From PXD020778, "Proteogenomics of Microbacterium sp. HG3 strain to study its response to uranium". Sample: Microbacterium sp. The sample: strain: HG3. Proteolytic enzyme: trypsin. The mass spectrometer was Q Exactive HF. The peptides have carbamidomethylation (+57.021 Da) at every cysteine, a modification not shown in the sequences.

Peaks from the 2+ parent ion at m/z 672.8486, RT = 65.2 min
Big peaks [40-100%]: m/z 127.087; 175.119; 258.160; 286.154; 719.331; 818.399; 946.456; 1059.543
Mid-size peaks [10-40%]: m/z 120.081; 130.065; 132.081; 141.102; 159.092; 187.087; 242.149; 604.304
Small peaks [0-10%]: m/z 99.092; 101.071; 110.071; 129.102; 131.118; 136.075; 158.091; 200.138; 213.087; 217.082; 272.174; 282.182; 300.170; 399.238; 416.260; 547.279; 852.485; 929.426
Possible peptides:
- VWLQVDGGISDR, near certain, 99%
Calculated mass: 1343.6834 Da; Intensity explained: 69%; Cleavages seen: 7 of 11; Neutral mass: 1343.683 Da
What each peak is:
- 286.154: b2
- 1059.543: y10
- 818.399: y8
- 719.331: y7
- 946.456: y9
- 175.119: y1
- 258.160: a2
- 604.304: y6
- 159.092: W immonium
- 242.149: internal LQ
- 272.174: internal WL-CO
- 399.238: b3
- 929.426: y9-NH3
- 547.279: y5
- 101.071: Q immonium
- 300.170: internal WL
- 158.091: y1-NH3